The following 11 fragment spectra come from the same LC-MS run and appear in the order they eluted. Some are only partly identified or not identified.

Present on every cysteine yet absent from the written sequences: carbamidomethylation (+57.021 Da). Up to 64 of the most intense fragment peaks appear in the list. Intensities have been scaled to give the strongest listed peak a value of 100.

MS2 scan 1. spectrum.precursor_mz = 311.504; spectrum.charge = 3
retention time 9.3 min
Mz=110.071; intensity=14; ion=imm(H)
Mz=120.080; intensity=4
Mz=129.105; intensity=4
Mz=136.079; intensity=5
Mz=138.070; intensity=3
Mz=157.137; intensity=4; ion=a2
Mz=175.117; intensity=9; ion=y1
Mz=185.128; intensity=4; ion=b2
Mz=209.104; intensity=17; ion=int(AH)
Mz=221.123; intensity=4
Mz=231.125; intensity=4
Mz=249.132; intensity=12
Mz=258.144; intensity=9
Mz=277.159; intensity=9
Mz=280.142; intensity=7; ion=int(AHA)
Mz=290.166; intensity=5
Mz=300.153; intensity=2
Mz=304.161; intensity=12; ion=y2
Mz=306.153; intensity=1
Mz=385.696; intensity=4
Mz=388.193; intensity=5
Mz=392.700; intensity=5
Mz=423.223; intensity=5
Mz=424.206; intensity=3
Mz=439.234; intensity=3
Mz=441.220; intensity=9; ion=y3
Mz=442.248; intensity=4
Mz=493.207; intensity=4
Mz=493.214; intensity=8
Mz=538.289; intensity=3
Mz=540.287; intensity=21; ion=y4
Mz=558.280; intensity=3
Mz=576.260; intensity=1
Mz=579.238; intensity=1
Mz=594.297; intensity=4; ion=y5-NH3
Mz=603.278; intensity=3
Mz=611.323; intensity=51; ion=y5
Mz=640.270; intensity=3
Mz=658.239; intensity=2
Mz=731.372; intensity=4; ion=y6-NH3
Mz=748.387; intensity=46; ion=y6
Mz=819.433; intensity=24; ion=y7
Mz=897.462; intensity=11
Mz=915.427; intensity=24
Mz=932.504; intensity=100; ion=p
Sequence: LAHAVHER
Confidence in the match: high
Lower-ranked matches: -

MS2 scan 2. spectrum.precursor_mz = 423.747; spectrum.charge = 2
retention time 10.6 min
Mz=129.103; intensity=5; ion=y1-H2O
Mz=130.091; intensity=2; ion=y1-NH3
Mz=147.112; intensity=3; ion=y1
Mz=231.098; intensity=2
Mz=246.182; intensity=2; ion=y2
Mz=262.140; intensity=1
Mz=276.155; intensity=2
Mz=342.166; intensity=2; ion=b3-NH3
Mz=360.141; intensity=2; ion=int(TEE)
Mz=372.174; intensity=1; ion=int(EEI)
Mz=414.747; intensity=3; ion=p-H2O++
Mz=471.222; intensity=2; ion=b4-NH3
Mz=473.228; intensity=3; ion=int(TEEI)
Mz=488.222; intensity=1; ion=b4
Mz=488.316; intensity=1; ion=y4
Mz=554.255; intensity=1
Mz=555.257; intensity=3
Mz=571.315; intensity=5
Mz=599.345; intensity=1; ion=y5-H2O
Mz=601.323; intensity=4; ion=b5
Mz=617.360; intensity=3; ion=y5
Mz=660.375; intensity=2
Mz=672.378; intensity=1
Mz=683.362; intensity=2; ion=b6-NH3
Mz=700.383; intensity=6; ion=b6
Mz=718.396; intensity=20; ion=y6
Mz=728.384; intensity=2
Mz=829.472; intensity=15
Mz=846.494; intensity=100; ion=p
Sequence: KTEEIVK
Confidence in the match: high
Lower-ranked matches: -

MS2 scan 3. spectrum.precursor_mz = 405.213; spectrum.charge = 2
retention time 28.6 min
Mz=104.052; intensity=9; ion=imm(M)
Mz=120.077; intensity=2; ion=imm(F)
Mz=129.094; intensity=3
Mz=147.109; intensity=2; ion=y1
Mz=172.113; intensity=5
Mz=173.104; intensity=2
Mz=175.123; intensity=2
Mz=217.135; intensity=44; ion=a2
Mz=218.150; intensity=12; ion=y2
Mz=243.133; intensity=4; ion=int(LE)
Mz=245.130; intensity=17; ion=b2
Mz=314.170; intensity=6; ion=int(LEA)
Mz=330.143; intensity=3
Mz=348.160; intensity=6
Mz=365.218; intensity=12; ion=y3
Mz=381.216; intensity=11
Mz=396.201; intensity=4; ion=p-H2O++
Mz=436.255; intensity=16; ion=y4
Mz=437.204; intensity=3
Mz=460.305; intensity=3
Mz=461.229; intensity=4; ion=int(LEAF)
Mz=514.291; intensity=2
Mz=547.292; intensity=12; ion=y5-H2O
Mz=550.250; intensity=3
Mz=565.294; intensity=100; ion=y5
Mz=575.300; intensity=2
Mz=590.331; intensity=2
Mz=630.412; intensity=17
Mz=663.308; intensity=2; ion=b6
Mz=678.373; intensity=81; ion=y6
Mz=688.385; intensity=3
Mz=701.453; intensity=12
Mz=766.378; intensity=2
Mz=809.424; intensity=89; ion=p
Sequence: MLEAFAK
Confidence in the match: high
Lower-ranked matches: -

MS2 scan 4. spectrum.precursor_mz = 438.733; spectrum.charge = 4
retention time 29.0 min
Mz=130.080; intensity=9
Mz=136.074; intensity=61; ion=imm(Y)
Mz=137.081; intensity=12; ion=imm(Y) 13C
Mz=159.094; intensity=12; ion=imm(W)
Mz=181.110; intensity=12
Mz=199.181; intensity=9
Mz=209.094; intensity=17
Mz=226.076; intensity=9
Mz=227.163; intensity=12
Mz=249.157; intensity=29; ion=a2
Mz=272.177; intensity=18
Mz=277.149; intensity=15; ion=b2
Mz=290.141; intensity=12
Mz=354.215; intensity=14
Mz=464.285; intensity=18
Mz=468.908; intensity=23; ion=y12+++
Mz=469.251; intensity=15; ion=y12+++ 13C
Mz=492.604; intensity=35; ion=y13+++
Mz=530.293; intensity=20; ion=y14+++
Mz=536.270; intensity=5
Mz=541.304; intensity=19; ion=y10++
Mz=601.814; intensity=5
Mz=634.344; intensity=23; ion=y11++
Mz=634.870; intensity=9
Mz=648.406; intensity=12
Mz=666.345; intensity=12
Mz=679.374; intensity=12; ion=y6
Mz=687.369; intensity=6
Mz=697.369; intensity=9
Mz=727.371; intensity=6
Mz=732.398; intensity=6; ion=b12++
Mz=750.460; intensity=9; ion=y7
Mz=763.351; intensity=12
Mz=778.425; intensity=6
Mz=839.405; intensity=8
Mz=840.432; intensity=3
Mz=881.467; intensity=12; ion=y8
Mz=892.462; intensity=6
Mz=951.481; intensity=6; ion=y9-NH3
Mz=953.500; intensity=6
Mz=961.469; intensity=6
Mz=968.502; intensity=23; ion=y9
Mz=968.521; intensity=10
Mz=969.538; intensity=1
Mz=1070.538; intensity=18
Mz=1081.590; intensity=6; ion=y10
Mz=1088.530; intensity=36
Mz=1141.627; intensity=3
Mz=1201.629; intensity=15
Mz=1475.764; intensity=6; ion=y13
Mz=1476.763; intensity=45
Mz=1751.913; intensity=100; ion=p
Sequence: YLAHWLSMAHRPAAK
Confidence in the match: high
Lower-ranked matches: -

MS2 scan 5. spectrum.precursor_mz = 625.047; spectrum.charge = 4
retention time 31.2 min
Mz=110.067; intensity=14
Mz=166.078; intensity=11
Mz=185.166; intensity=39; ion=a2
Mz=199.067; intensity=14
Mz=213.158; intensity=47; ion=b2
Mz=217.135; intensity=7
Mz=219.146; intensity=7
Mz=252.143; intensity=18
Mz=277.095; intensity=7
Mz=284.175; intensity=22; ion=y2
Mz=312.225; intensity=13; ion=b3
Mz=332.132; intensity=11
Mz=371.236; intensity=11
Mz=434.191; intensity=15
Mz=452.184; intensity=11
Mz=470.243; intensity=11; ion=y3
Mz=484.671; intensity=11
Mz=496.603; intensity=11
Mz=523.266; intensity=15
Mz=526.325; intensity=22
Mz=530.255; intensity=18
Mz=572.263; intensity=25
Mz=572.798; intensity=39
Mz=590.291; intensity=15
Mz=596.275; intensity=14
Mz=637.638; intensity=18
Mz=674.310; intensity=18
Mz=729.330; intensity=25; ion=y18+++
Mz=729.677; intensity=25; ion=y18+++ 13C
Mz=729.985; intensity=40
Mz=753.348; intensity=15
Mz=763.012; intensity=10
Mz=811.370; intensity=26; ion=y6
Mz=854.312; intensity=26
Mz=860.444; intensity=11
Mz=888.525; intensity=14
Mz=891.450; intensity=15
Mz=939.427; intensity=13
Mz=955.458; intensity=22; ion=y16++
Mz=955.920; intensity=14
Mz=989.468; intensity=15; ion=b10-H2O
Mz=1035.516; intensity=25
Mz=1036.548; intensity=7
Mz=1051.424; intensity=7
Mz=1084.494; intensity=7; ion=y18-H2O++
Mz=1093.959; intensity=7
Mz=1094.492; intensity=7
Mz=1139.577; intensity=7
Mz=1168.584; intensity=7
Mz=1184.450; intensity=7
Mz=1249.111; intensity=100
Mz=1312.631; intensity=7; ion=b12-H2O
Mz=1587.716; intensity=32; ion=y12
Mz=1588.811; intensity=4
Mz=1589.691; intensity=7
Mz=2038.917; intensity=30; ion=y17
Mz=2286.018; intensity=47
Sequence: VLVM[+15.9949]EGAGHPCYLDKPDEWHK
Confidence in the match: fairly high
Lower-ranked matches: -

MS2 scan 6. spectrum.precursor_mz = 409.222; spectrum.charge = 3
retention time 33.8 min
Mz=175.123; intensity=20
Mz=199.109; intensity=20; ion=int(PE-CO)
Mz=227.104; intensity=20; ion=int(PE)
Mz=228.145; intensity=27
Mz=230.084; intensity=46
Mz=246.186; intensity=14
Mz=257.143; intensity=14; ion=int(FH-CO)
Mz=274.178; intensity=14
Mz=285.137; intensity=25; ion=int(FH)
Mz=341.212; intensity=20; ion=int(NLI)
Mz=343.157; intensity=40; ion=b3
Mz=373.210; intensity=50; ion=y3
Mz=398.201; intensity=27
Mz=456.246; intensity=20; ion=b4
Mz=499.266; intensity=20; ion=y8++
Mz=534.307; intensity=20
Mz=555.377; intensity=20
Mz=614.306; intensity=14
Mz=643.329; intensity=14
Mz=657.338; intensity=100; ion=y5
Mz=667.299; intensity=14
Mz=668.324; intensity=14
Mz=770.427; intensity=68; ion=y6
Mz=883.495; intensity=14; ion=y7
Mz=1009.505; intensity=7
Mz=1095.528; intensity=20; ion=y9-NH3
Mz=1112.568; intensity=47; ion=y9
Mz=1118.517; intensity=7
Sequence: LDNLIFHPEK
Confidence in the match: high
Lower-ranked matches: -

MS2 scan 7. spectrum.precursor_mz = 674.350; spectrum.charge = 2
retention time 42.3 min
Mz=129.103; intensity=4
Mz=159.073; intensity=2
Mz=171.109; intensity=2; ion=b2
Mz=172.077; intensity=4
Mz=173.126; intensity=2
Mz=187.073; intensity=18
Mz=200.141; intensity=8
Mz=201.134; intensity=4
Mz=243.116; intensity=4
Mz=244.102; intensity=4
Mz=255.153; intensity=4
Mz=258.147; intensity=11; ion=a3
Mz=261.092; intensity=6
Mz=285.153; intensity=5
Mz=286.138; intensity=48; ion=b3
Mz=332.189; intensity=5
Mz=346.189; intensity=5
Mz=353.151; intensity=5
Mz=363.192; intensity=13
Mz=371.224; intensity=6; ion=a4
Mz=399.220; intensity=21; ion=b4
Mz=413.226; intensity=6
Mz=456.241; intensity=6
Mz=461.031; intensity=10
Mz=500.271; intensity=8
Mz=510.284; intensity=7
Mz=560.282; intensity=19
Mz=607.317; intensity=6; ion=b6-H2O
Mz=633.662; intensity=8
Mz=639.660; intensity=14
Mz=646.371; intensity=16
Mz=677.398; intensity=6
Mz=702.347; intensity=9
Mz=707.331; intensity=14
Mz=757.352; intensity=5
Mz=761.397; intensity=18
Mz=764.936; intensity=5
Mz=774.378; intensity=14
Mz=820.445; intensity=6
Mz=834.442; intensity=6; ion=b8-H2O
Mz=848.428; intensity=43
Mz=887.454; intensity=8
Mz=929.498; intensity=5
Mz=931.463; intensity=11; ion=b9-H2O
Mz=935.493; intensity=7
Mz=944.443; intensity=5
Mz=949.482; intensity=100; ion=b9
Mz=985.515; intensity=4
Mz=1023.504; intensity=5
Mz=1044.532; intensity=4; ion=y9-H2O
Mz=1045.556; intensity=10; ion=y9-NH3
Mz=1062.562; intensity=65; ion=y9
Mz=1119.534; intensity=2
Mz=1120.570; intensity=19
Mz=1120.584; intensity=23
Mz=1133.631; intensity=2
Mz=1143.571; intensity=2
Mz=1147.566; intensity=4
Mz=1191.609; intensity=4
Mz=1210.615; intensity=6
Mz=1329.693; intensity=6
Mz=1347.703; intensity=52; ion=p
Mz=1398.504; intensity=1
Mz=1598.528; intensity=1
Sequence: AVDIPENIPHSR
Confidence in the match: fairly high
Lower-ranked matches: -

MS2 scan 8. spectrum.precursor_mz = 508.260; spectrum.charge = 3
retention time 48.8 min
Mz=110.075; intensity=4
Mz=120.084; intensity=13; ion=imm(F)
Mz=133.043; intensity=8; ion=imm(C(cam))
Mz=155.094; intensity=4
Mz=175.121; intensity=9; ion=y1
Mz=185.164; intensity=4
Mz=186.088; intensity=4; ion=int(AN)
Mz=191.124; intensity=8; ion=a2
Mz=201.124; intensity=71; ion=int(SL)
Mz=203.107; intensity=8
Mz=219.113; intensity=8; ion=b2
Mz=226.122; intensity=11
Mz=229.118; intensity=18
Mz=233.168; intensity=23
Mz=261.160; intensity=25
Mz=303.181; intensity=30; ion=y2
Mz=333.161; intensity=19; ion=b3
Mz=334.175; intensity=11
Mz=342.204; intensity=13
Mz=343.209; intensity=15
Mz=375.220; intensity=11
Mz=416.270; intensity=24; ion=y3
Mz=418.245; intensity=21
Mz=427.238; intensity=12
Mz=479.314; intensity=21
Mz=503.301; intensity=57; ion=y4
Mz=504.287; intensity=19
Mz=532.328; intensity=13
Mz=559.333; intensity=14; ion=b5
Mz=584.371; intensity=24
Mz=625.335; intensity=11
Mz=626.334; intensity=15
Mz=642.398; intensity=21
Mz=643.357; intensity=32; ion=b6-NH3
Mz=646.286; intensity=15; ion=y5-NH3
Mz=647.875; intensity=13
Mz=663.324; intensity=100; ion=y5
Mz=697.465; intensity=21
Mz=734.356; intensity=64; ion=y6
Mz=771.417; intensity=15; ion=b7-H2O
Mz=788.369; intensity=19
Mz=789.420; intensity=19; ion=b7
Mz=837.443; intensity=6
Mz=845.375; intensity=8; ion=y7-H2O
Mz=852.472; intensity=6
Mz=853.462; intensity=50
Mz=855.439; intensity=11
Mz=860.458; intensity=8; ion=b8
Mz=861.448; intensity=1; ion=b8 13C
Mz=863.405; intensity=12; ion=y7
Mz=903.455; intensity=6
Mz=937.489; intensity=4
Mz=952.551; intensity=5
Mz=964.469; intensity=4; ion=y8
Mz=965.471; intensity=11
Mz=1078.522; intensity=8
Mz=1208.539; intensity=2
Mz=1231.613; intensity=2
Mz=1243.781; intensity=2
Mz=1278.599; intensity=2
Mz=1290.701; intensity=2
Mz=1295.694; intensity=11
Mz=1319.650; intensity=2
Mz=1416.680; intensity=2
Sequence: FANILTEACSLQR
Confidence in the match: high
Lower-ranked matches: -

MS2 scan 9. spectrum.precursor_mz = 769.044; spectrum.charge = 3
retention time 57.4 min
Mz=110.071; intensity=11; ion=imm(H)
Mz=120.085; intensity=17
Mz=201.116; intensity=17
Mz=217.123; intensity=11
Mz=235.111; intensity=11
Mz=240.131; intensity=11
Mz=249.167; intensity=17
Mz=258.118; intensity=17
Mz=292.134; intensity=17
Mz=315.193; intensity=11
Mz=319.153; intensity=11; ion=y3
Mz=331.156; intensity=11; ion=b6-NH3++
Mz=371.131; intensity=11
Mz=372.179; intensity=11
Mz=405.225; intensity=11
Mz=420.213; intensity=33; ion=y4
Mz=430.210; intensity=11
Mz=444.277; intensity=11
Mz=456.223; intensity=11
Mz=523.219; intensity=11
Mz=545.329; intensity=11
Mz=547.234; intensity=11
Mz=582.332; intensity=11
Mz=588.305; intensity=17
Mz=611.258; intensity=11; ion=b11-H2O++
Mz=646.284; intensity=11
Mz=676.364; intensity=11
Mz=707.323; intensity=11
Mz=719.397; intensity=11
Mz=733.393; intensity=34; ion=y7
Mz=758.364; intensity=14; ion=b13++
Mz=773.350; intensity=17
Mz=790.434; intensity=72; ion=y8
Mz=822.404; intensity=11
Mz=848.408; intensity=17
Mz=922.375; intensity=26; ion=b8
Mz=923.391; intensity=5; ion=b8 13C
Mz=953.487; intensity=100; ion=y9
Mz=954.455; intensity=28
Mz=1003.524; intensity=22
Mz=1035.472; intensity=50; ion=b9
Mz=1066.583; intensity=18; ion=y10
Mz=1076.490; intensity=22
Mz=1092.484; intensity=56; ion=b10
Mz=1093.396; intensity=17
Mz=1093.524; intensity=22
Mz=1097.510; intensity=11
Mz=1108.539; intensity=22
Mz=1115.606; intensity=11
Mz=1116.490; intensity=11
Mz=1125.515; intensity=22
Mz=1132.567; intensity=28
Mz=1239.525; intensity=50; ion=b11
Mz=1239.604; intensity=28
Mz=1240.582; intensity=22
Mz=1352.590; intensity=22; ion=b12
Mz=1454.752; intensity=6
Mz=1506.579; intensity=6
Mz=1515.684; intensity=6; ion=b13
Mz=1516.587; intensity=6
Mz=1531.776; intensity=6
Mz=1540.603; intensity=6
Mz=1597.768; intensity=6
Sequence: INHPESEDLGFLYGSILTDGK
Confidence in the match: fairly high
Lower-ranked matches: -

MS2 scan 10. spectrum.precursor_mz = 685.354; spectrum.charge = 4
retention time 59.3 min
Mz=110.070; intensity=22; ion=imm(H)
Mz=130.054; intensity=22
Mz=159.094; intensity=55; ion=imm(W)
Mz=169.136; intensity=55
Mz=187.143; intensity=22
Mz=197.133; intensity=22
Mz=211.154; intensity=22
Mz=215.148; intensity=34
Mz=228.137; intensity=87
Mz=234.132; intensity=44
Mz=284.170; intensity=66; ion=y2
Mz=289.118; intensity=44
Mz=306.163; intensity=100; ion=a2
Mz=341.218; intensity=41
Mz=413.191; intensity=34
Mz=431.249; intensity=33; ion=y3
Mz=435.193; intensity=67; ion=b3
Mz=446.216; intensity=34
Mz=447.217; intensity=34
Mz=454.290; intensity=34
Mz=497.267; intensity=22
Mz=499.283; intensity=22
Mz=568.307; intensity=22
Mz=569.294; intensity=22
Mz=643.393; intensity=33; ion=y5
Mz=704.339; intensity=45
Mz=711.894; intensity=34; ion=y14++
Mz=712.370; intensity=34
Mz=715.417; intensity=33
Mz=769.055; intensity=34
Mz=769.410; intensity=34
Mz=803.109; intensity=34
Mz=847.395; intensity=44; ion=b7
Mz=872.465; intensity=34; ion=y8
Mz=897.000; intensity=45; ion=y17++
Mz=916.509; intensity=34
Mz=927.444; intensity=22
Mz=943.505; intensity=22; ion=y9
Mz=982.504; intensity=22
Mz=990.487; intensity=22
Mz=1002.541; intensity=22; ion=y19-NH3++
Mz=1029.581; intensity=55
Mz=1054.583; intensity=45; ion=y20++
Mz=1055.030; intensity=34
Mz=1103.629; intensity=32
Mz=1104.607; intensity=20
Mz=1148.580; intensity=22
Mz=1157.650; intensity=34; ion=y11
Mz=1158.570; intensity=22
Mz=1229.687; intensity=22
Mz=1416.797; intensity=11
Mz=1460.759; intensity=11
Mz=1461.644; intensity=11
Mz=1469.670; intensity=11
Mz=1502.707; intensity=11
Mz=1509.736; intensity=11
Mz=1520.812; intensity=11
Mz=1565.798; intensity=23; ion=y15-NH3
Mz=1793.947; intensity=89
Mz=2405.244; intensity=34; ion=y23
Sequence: WFTPVSEVPLCGHATLASAAVLFHK
Confidence in the match: high
Lower-ranked matches: -

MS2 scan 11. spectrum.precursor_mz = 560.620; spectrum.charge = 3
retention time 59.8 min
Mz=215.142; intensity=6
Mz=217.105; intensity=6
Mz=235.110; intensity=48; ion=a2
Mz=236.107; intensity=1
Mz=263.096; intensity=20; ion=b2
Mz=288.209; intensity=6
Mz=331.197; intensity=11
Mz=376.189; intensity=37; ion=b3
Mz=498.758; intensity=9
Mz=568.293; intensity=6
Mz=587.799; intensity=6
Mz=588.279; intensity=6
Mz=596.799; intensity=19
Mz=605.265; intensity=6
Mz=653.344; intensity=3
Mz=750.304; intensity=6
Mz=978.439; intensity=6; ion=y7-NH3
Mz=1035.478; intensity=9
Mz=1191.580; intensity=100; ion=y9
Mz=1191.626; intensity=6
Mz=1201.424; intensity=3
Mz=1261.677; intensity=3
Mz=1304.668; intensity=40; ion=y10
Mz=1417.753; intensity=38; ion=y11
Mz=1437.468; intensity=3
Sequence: DFLIPVAWYEDRR
Confidence in the match: medium
Lower-ranked matches: -

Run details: The enzyme used for digestion was trypsin.